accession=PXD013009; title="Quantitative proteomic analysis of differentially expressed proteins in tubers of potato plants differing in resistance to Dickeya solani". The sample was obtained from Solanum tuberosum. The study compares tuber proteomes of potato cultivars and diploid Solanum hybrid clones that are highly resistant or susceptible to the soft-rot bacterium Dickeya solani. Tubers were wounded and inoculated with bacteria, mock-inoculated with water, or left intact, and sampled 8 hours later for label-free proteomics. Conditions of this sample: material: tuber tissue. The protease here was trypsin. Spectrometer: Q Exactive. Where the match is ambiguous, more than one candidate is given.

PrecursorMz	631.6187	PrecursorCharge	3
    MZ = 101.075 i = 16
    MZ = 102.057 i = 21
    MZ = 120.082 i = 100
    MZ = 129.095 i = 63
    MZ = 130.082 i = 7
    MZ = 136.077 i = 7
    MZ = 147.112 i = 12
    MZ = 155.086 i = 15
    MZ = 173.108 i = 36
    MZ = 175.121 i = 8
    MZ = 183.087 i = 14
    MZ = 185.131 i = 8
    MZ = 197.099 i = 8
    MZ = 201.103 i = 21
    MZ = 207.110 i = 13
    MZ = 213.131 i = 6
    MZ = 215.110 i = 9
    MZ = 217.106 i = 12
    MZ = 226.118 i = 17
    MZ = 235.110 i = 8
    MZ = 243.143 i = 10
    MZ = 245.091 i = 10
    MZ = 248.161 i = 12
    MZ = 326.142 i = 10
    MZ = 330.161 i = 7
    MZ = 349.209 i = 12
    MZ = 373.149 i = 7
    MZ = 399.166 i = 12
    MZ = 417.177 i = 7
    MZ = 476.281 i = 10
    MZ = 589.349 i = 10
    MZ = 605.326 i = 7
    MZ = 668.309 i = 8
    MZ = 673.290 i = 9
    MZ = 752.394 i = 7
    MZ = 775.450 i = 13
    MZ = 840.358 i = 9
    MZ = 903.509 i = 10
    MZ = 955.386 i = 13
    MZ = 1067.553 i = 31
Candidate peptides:
- EAFSLFDKDGDGC[Methylthio]ITTK | 0.90
Calculated monoisotopic mass: 1891.8332 Da | Intensity explained: 31% | Bond coverage: 7 of 16 | Observed mass: 1891.834 Da
Fragment annotation:
    MZ = 101.075 i = 16 annotation = none
    MZ = 102.057 i = 21 annotation = none
    MZ = 120.082 i = 100 annotation = Imm-F
    MZ = 129.095 i = 63 annotation = none
    MZ = 130.082 i = 7 annotation = none
    MZ = 136.077 i = 7 annotation = none
    MZ = 147.112 i = 12 annotation = y1
    MZ = 155.086 i = 15 annotation = none
    MZ = 173.108 i = 36 annotation = none
    MZ = 175.121 i = 8 annotation = none
    MZ = 183.087 i = 14 annotation = none
    MZ = 185.131 i = 8 annotation = none
    MZ = 197.099 i = 8 annotation = none
    MZ = 201.103 i = 21 annotation = none
    MZ = 207.110 i = 13 annotation = none
    MZ = 213.131 i = 6 annotation = none
    MZ = 215.110 i = 9 annotation = none
    MZ = 217.106 i = 12 annotation = none
    MZ = 226.118 i = 17 annotation = none
    MZ = 235.110 i = 8 annotation = none
    MZ = 243.143 i = 10 annotation = none
    MZ = 245.091 i = 10 annotation = none
    MZ = 248.161 i = 12 annotation = y2
    MZ = 326.142 i = 10 annotation = y6-NH3++
    MZ = 330.161 i = 7 annotation = none
    MZ = 349.209 i = 12 annotation = y3
    MZ = 373.149 i = 7 annotation = none
    MZ = 399.166 i = 12 annotation = none
    MZ = 417.177 i = 7 annotation = b4-H2O
    MZ = 476.281 i = 10 annotation = none
    MZ = 589.349 i = 10 annotation = none
    MZ = 605.326 i = 7 annotation = none
    MZ = 668.309 i = 8 annotation = y6
    MZ = 673.290 i = 9 annotation = y12++
    MZ = 752.394 i = 7 annotation = none
    MZ = 775.450 i = 13 annotation = none
    MZ = 840.358 i = 9 annotation = y8
    MZ = 903.509 i = 10 annotation = none
    MZ = 955.386 i = 13 annotation = y9
    MZ = 1067.553 i = 31 annotation = none